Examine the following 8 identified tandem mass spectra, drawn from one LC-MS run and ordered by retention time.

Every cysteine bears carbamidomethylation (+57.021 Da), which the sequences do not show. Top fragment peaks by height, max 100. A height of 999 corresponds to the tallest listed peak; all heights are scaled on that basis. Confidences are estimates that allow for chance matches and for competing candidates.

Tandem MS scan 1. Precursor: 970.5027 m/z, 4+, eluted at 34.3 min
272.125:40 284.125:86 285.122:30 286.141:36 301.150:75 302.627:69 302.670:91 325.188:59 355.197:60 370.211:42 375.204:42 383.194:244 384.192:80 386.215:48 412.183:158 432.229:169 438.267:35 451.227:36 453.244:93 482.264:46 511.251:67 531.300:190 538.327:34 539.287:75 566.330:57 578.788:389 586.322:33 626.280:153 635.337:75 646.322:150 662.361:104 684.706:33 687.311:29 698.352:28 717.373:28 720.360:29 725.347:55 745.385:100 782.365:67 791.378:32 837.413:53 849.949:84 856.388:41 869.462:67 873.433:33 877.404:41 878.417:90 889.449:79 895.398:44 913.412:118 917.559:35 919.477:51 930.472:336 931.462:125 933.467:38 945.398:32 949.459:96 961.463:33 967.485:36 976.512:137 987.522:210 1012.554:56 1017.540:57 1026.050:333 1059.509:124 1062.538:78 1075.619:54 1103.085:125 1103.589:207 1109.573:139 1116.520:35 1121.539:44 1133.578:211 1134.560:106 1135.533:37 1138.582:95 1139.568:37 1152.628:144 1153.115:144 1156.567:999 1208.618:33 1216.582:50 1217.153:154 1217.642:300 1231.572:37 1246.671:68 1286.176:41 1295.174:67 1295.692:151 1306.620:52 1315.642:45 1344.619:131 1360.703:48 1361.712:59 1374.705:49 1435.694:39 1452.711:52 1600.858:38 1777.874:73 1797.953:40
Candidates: {"VKKPHVEVGTPEVEAHVDVPGVEVGMPEGQVDVGMPK via the M+3 peak": 0.99}
PTMs: none
Elemental formula: C170H275N45O54S2
Calculated mass: 3874.9597 Da
Share of listed intensity explained: 54%
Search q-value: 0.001
Protein: Protein AHNAK2 (EmuJ_000760400, A0A068YCK1)
Organism: Echinococcus multilocularis
Neutral mass: 3877.982 Da (M+3 peak)
Order not fixed by the main ion series: V1-V8, G9-T10, P11-A15, V17-D18, P20-G21, M35-K37
Annotation:
mz,ion
375.20,y(3)
432.23,y(4)
531.30,y(5)
646.32,y(6)
745.39,y(7)
873.43,y(8)
930.47,y(9)
1059.51,y(10)
1156.57,y(11)
578.79,y(11)(2+)
1344.62,y(13)
917.56,b(8)
1075.62,b(10)
538.33,b(10)(2+)
1600.86,b(15)
869.46,b(16)(2+)
976.51,b(18)(2+)
1026.05,b(19)(2+)
1103.09,b(21)(2+)
1152.63,b(22)(2+)
1217.15,b(23)(2+)
1295.17,b(25)(2+)
1360.70,b(26)(2+)
856.39,y(17)-NH3(2+)
1017.54,b(19)-NH3(2+)
1208.62,b(23)-NH3(2+)
1286.18,b(25)-H2O(2+)
272.13,internal DVG
284.13,internal PEG
286.14,internal EVG
355.20,internal VGTP
383.19,internal PGVE
412.18,internal PEGQ
451.23,internal HVDV
482.26,internal PGVEV
511.25,internal PEGQV
626.28,internal PEGQVD
1103.59,b(21)(2+)+i

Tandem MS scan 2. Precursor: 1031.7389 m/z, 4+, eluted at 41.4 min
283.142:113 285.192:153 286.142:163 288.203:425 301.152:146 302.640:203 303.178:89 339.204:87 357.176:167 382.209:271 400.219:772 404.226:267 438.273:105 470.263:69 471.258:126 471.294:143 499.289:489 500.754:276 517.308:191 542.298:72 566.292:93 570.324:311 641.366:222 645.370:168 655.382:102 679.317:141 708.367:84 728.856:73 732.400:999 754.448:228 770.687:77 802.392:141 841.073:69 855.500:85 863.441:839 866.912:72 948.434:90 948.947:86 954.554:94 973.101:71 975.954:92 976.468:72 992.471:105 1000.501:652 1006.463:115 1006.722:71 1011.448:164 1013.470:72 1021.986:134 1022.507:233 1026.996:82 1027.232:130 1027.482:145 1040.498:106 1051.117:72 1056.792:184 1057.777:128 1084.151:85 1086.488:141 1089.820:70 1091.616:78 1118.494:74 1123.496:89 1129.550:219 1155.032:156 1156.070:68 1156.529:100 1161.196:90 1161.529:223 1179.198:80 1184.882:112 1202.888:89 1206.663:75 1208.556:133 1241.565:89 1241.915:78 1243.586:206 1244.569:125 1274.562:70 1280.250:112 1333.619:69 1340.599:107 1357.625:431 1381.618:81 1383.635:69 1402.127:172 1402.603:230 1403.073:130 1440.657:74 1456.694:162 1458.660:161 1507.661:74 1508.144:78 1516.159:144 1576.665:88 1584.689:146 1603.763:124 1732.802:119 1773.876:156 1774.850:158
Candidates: {"VGKDVAALTVHDLGCNYHEFYEFVNNEHMSQLTQR via the M+2 peak": 0.99}
PTMs: only the fixed ones
Elemental formula: C180H269N51O57S2
Calculated mass: 4120.9160 Da
Share of listed intensity explained: 71%
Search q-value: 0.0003
Protein: Ndr (EmuJ_001065500, A0A068YLB9)
Organism: Echinococcus multilocularis
Neutral mass: 4122.926 Da (M+2 peak)
Order not fixed by the main ion series: G2-K3, G14-Y17, Q34-R35
Annotation:
mz,ion
303.18,y(2)
404.23,y(3)
517.31,y(4)
645.37,y(5)
732.40,y(6)
863.44,y(7)
1000.50,y(8)
500.75,y(8)(2+)
1129.55,y(9)
1243.59,y(10)
1357.63,y(11)
679.32,y(11)(2+)
1456.69,y(12)
728.86,y(12)(2+)
1603.76,y(13)
802.39,y(13)(2+)
1732.80,y(14)
866.91,y(14)(2+)
948.43,y(15)(2+)
1021.99,y(16)(2+)
1086.49,y(17)(2+)
1155.03,y(18)(2+)
1402.13,y(22)(2+)
1458.66,y(23)(2+)
1516.16,y(24)(2+)
1584.69,y(25)(2+)
1056.79,y(25)(3+)
1089.82,y(26)(3+)
1123.50,y(27)(3+)
1161.20,y(28)(3+)
1184.88,y(29)(3+)
1208.56,y(30)(3+)
1241.57,y(31)(3+)
1006.46,y(34)(4+)
285.19,b(3)
400.22,b(4)
499.29,b(5)
570.32,b(6)
641.37,b(7)
754.45,b(8)
855.50,b(9)
954.55,b(10)
1091.62,b(11)
1206.66,b(12)
1040.50,b(19)(2+)
1333.62,b(23)(2+)
1340.60,y(11)-NH3
1013.47,y(16)-NH3(2+)
1507.66,y(24)-NH3(2+)
382.21,b(4)-H2O
471.29,a(5)
1027.00,p-NH3(4+)
286.14,internal DVA
301.15,internal GKD
357.18,internal DVAA
471.26,internal QLTQ
1006.72,y(34)(4+)+i
1161.53,y(28)(3+)+i

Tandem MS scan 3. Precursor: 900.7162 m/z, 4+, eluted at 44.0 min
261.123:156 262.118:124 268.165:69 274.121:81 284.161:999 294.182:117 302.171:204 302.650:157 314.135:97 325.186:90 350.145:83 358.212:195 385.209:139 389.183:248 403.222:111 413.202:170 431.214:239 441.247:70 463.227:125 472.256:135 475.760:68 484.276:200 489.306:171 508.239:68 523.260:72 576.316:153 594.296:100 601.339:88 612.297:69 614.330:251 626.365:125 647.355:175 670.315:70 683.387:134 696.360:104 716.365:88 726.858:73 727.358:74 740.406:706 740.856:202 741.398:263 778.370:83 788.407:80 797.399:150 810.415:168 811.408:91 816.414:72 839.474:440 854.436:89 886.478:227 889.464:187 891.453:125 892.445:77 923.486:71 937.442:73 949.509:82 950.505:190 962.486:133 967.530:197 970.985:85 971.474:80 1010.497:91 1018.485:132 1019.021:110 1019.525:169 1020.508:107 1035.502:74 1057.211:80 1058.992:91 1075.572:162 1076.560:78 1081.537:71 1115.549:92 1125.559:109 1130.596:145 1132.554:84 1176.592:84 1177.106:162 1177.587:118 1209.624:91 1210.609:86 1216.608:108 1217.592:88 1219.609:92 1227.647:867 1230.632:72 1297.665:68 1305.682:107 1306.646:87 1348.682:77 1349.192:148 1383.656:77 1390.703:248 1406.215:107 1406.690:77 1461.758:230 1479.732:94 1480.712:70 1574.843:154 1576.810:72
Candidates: {"TTVEPLFNSGSISDLPDHLLAYPYQVGGHGTLAK via the M+2 peak": 0.95}
PTMs: none
Elemental formula: C163H249N41O51
Calculated mass: 3596.8151 Da
Share of listed intensity explained: 60%
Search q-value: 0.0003
Protein: Kinase (EmuJ_001116050, A0A068YMK6)
Organism: Echinococcus multilocularis
Neutral mass: 3598.836 Da (M+2 peak)
Order not fixed by the main ion series: T1-V3, P5-F7, S9-I12, S13-D14, P16-L19, G30-K34
Annotation:
mz,ion
489.31,y(5)
626.37,y(6)
683.39,y(7)
740.41,y(8)
839.47,y(9)
967.53,y(10)
484.28,y(10)(2+)
1130.60,y(11)
1227.65,y(12)
614.33,y(12)(2+)
1390.70,y(13)
1461.76,y(14)
1574.84,y(15)
1019.02,y(19)(2+)
1075.57,y(20)(2+)
1176.59,y(22)(2+)
1348.68,y(26)(2+)
302.17,b(3)
431.21,b(4)
788.41,b(7)
949.51,y(10)-H2O
950.51,y(10)-NH3
475.76,y(10)-NH3(2+)
1209.62,y(12)-H2O
1210.61,y(12)-NH3
284.16,b(3)-H2O
413.20,b(4)-H2O
971.47,b(9)-H2O
1115.55,b(11)-H2O
1177.11,b(22)-H2O(2+)
1177.59,b(22)-NH3(2+)
403.22,a(4)
261.12,internal YP
262.12,internal FN
350.15,internal PDH
358.21,internal PLF
389.18,internal PYQ
463.23,internal LPDH
472.26,internal PLFN
576.32,internal PDHLL
647.36,internal PDHLLA
1019.53,y(19)(2+)+i
1349.19,y(26)(2+)+i

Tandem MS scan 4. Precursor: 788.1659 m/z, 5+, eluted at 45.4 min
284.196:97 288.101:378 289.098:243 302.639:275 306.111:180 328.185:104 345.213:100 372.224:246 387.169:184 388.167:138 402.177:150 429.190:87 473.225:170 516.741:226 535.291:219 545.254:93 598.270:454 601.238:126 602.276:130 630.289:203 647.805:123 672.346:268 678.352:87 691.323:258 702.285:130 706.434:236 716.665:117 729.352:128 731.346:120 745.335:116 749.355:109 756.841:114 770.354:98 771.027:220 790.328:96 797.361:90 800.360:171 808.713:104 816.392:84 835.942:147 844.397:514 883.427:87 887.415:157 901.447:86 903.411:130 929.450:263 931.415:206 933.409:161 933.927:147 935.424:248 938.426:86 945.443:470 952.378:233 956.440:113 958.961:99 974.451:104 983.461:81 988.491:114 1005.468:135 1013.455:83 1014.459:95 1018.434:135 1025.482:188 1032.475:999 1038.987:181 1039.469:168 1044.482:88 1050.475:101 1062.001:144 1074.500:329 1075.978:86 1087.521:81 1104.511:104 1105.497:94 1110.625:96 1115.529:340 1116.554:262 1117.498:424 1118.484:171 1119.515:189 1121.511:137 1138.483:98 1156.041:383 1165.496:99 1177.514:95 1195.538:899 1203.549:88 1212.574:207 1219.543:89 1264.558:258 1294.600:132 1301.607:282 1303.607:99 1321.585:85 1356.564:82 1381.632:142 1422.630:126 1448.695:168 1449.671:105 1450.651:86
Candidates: {"AIVDQMRDWWFGTKEGEWVSMSVYSTGDHYGAPK via the M+3 peak": 0.99}
PTMs: none
Elemental formula: C178H253N45O53S2
Calculated mass: 3932.7927 Da
Share of listed intensity explained: 43%
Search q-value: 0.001
Protein: Malate dehydrogenase, cytoplasmic (EmuJ_000417100, A0A068Y451)
Organism: Echinococcus multilocularis
Neutral mass: 3935.793 Da (M+3 peak)
Order not fixed by the main ion series: A1-V3, D4-D8, F11-E17, W18-V19, G27-D28, G31-K34
Annotation:
mz,ion
372.22,y(4)
535.29,y(5)
672.35,y(6)
844.40,y(8)
945.44,y(9)
473.23,y(9)(2+)
1032.48,y(10)
516.74,y(10)(2+)
1195.54,y(11)
598.27,y(11)(2+)
1294.60,y(12)
647.81,y(12)(2+)
1381.63,y(13)
691.32,y(13)(2+)
756.84,y(14)(2+)
800.36,y(15)(2+)
284.20,b(3)
929.45,b(8)
1115.53,b(9)
1301.61,b(10)
1025.48,b(17)(2+)
770.35,y(7)-NH3
1014.46,y(10)-H2O
1177.51,y(11)-H2O
933.93,y(17)-H2O(2+)
288.10,internal SMS-H2O
306.11,internal SMS
328.19,internal IVD
429.19,internal HYGA

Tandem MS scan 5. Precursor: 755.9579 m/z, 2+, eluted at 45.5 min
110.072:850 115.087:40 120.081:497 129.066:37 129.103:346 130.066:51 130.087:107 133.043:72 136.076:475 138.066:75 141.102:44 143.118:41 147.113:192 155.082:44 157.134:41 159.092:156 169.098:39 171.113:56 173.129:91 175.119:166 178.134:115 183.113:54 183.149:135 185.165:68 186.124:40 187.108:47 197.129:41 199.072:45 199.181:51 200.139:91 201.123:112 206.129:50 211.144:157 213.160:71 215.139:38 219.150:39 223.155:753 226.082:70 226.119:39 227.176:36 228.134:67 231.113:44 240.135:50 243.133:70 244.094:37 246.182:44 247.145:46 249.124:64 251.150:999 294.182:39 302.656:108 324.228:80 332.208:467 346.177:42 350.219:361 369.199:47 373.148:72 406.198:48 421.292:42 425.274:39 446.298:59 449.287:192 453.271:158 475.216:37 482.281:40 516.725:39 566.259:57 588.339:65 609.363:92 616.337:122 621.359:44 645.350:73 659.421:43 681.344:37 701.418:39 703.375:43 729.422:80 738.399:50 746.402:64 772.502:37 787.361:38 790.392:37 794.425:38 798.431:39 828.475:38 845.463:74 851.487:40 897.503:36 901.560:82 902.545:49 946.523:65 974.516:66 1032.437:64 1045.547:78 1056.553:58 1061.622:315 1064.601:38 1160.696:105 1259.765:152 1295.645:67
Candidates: {"HLVVPLLEYLSVK via the M+1 peak": 0.99}
PTMs: none
Elemental formula: C73H120N16O18
Calculated mass: 1508.8967 Da
Share of listed intensity explained: 66%
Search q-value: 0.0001
Protein: Eukaryotic translation initiation factor 3 subunit E (A0A068Y1Y4)
Organism: Echinococcus multilocularis
Neutral mass: 1509.901 Da (M+1 peak)
Order not fixed by the main ion series: H1-L2, P5-L6, L10-S11
Annotation:
mz,ion
147.11,y(1)
246.18,y(2)
446.30,y(4)
609.36,y(5)
738.40,y(6)
851.49,y(7)
1061.62,y(9)
1160.70,y(10)
1259.77,y(11)
251.15,b(2)
350.22,b(3)
449.29,b(4)
659.42,b(6)
772.50,b(7)
901.56,b(8)
1064.60,b(9)
129.10,y(1)-H2O
130.09,y(1)-NH3
332.21,b(3)-H2O
223.16,a(2)
421.29,a(4)
169.10,internal SV-H2O
173.13,internal LS-CO
183.11,internal LS-H2O
183.15,internal PL-CO
185.17,internal LV-CO
187.11,internal SV
197.13,internal VP
199.18,internal LL-CO
201.12,internal LS
211.14,internal PL
213.16,internal LV
215.14,internal LE-CO
227.18,internal LL
243.13,internal LE
324.23,internal PLL
406.20,internal LEY
453.27,internal PLLE
616.34,internal PLLEY
729.42,internal PLLEYL
110.07,imm(H)
136.08,imm(Y)

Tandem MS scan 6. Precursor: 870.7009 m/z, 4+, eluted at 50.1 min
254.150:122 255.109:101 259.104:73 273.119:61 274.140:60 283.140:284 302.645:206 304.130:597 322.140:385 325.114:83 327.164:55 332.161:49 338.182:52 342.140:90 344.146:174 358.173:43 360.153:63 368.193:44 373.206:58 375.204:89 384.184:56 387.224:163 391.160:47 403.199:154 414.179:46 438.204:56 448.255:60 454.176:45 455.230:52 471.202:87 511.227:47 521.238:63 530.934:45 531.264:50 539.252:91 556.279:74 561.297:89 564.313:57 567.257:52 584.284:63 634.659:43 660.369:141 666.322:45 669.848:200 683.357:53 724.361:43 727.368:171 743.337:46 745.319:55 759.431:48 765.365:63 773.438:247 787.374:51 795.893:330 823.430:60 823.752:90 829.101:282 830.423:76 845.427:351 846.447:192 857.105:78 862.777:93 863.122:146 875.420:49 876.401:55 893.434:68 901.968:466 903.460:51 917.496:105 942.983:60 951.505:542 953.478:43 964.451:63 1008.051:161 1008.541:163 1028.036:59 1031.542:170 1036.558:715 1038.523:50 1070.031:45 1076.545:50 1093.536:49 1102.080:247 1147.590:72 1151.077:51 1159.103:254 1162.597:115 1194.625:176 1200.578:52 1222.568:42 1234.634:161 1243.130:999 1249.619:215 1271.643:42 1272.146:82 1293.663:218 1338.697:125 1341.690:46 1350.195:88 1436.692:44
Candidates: {"AYSVSNGTLTPANMGIVIVHDVFGFDINNTRR via the M+1 peak": 0.85, "none of these": 0.15}
PTMs: none
Elemental formula: C153H240N44O47S
Calculated mass: 3477.7463 Da
Share of listed intensity explained: 67%
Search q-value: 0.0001
Protein: Carboxymethylenebutenolidase homolog (EmuJ_000517350, A0A068XZM5)
Organism: Echinococcus multilocularis
Neutral mass: 3478.774 Da (M+1 peak)
Order not fixed by the main ion series: A1-S3, V4-T8, V22-D26, I27-R32
Annotation:
mz,ion
773.44,y(6)
387.22,y(6)(2+)
1338.70,y(11)
669.85,y(11)(2+)
727.37,y(12)(2+)
795.89,y(13)(2+)
530.93,y(13)(3+)
845.43,y(14)(2+)
901.97,y(15)(2+)
951.51,y(16)(2+)
634.66,y(16)(3+)
1008.05,y(17)(2+)
1036.56,y(18)(2+)
1102.08,y(19)(2+)
1159.10,y(20)(2+)
1194.63,y(21)(2+)
1243.13,y(22)(2+)
829.10,y(22)(3+)
1293.66,y(23)(2+)
862.78,y(23)(3+)
1350.20,y(24)(2+)
322.14,b(3)
893.43,b(9)
1162.60,b(12)
1436.69,y(12)-NH3
787.37,y(13)-NH3(2+)
942.98,y(16)-NH3(2+)
1028.04,y(18)-NH3(2+)
1234.63,y(22)-NH3(2+)
1341.69,y(24)-NH3(2+)
304.13,b(3)-H2O
403.20,b(4)-H2O
875.42,b(9)-H2O
876.40,b(9)-NH3
255.11,internal NGT-H2O
259.10,internal SNG
273.12,internal NGT
274.14,internal SVS
283.14,internal PAN
358.17,internal VSNG
360.15,internal SNGT
373.21,internal GTLT
414.18,internal PANM
471.20,internal PANMG
584.28,internal PANMGI
531.26,y(13)(3+)+i

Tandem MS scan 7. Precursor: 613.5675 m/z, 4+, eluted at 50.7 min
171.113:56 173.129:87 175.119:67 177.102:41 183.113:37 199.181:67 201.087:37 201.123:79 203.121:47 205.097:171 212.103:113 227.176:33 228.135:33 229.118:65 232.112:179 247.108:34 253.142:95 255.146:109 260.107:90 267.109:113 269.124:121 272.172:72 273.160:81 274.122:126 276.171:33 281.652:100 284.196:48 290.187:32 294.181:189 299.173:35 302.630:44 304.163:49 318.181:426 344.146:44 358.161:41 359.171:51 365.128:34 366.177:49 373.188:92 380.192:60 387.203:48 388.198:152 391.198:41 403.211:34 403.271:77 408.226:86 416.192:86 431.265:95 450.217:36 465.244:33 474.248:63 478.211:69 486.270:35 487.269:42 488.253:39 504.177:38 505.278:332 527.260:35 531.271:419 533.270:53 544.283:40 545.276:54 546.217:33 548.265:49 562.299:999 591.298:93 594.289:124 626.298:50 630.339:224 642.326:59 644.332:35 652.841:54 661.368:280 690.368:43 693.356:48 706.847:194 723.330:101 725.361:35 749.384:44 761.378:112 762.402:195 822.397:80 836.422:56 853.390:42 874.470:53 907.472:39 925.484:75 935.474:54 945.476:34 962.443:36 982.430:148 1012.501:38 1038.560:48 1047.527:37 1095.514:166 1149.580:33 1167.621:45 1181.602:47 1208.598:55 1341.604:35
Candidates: {"FGILCVEDLVHEIYTVGPNFK via the M+1 peak": 0.99}
PTMs: only the fixed ones
Elemental formula: C114H172N26O32S
Calculated mass: 2449.2352 Da
Share of listed intensity explained: 63%
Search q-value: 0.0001
Protein: Large ribosomal subunit protein uL30 (EmuJ_001122900, A0A068YJL4)
Organism: Echinococcus multilocularis
Neutral mass: 2450.241 Da (M+1 peak)
Order not fixed by the main ion series: F1-G2, E7-L9, Y14-T15, F20-K21
Annotation:
mz,ion
294.18,y(2)
408.23,y(3)
505.28,y(4)
253.14,y(4)(2+)
562.30,y(5)
281.65,y(5)(2+)
661.37,y(6)
925.48,y(8)
1038.56,y(9)
1167.62,y(10)
652.84,y(11)(2+)
749.38,y(19)(3+)
205.10,b(2)
318.18,b(3)
431.27,b(4)
591.30,b(5)
690.37,b(6)
1047.53,b(9)
642.33,b(11)(2+)
706.85,b(12)(2+)
276.17,y(2)-H2O
391.20,y(3)-NH3
487.27,y(4)-H2O
488.25,y(4)-NH3
545.28,y(5)-NH3
644.33,y(6)-NH3
907.47,y(8)-H2O
1149.58,y(10)-H2O
693.36,y(12)-H2O(2+)
177.10,a(2)
290.19,a(3)
403.27,a(4)
171.11,internal GI
173.13,internal TV-CO
183.11,internal TV-H2O
199.18,internal IL-CO
201.12,internal TV
212.10,internal PN
227.18,internal IL
229.12,internal VE
232.11,internal CV-CO
260.11,internal CV
267.11,internal HE
269.12,internal GPN
274.12,internal LC
284.20,internal GIL
344.15,internal VED
358.16,internal EDL
359.17,internal PNF
366.18,internal VHE
373.19,internal LCV
380.19,internal HEI
416.19,internal GPNF
465.24,internal DLVH
504.18,internal CVED

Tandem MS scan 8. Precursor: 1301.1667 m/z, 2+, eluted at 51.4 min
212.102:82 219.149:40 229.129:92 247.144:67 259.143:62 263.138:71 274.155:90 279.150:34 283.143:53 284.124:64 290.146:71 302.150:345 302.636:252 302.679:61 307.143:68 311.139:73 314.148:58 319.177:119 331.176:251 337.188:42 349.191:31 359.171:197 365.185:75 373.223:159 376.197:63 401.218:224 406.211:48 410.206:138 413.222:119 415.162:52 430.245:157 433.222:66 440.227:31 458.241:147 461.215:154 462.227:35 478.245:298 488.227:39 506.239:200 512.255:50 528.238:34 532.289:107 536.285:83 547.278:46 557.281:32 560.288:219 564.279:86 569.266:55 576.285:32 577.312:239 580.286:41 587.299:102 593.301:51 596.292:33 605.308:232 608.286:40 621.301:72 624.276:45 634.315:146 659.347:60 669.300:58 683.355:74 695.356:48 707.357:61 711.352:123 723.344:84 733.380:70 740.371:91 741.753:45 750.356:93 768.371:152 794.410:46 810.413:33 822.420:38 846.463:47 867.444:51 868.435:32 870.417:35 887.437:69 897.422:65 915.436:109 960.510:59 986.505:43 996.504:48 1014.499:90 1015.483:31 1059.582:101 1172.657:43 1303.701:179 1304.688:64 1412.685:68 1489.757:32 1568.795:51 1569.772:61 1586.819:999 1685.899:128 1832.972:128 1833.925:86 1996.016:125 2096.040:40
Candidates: {"FGPGFVYFVPADMIVNLVSKEDR via the M+1 peak": 0.99}
PTMs: none
Elemental formula: C122H182N28O33S
Calculated mass: 2599.3145 Da
Share of listed intensity explained: 64%
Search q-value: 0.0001
Protein: Probable mannose-6-phosphate isomerase (PMIH, Q9GP38)
Organism: Echinococcus multilocularis
Neutral mass: 2600.319 Da (M+1 peak)
Order not fixed by the main ion series: F1-P3, A11-D12, K20-E21, D22-R23
Annotation:
mz,ion
290.15,y(2)
547.28,y(4)
634.32,y(5)
733.38,y(6)
846.46,y(7)
960.51,y(8)
1059.58,y(9)
1172.66,y(10)
1303.70,y(11)
1489.76,y(13)
1586.82,y(14)
1685.90,y(15)
1832.97,y(16)
1996.02,y(17)
302.15,b(3)
359.17,b(4)
506.24,b(5)
605.31,b(6)
768.37,b(7)
915.44,b(8)
1014.50,b(9)
1568.80,y(14)-H2O
1569.77,y(14)-NH3
488.23,b(5)-H2O
587.30,b(6)-H2O
750.36,b(7)-H2O
897.42,b(8)-H2O
996.50,b(9)-H2O
274.16,a(3)
331.18,a(4)
478.25,a(5)
577.31,a(6)
740.37,a(7)
887.44,a(8)
986.51,a(9)
212.10,internal GPG
219.15,internal FV-CO
247.14,internal FV
263.14,internal VY
283.14,internal YF-CO
284.12,internal PAD
311.14,internal YF
401.22,internal PGFV
410.21,internal FVY
415.16,internal PADM
458.24,internal MIVN
564.28,internal PGFVY
711.35,internal PGFVYF

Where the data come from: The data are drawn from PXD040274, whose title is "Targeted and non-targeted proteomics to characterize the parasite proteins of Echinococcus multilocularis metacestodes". The sample originates from Echinococcus multilocularis. The digest was prepared with trypsin. For these spectra the fragmentation method was HCD.